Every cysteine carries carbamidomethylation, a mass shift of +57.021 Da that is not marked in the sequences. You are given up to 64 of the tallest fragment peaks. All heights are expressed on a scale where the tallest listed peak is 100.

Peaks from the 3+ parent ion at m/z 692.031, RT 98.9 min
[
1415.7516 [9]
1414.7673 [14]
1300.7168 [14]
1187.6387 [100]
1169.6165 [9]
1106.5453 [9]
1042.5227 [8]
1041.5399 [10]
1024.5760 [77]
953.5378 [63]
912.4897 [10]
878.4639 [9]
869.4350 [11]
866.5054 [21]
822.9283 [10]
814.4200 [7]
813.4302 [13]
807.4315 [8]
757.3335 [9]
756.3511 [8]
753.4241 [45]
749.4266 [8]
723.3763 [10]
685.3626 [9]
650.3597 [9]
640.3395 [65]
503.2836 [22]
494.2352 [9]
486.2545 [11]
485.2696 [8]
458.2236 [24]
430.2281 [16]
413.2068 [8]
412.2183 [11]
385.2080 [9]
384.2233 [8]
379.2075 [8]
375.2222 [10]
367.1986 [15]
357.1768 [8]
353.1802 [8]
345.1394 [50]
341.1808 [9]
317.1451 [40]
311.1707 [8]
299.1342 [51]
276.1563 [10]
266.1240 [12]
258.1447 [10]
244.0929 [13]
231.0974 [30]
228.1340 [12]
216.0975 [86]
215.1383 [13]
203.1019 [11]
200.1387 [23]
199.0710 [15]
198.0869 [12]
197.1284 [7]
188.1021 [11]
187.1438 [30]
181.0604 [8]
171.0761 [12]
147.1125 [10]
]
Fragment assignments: 147.11 is y1; 187.14 is internal TI-CO; 188.10 is a2; 197.13 is internal TI-H2O; 198.09 is b2-H2O; 199.07 is b2-NH3; 200.14 is internal NI-CO; 203.10 is internal TE-CO; 215.14 is internal TI; 216.10 is b2; 228.13 is internal NI; 231.10 is internal TE; 244.09 is internal EN; 258.14 is y2-H2O; 266.12 is internal HQ; 276.16 is y2; 299.13 is b3-H2O; 317.15 is b3; 345.14 is internal TEN; 357.18 is internal ENI; 375.22 is y3; 379.21 is internal IHQ; 412.22 is b4-H2O; 430.23 is b4; 458.22 is internal ITEN; 485.27 is y4-H2O; 486.25 is y4-NH3; 494.24 is internal HQVE; 503.28 is y4; 640.34 is y5; 753.42 is y6; 756.35 is b7-H2O; 757.33 is b7-NH3; 814.42 is y14-NH3 2+; 822.93 is y14 2+; 866.51 is y7; 869.44 is b8-H2O; 953.54 is y8; 1024.58 is y9; 1187.64 is y10; 1300.72 is y11; 1414.77 is y12
Shortlist:
* TNTITENIYASIIHQVEK (confident)
Monoisotopic mass: 2073.0742 Da
Intensity explained: 83%
Bond coverage: 15 of 17
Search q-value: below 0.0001
Measured neutral mass: 2073.071 Da

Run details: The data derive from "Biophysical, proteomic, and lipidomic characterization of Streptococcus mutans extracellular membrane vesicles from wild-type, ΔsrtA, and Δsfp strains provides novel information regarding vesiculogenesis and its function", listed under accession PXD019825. Species sampled: Streptococcus mutans serotype C. Conditions of this sample: material: cytoplasmic membrane; medium: Terleckyj defined medium; genotype: sfp deletion. The digesting enzyme was trypsin. The mass spectrometer used for acquisition was Q Exactive HF.